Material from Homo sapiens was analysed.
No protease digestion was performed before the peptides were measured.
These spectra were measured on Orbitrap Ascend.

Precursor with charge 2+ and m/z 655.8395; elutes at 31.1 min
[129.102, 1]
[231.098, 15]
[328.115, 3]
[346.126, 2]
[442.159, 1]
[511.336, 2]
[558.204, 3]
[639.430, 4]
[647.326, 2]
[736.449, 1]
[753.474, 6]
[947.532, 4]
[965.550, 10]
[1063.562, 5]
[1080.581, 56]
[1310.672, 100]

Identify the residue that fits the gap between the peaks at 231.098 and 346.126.
Delta = 115.028; match: aspartate (D) (residue mass 115.027).

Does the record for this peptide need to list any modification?
Modifications to report: none.

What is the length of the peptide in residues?
11 residues in total.

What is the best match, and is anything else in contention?
RQILKNPDDPD
Confidence: 99%

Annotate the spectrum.
y(2) 231.10 | y(3)-H2O 328.12 | y(3) 346.13 | internal-NPDD 442.16 | b(4) 511.34 | y(5) 558.20 | b(5) 639.43 | precursor-NH3^2 647.33 | b(6)-NH3 736.45 | b(6) 753.47 | b(8) 965.55 | b(9)-NH3 1063.56 | b(9) 1080.58 | precursor 1310.67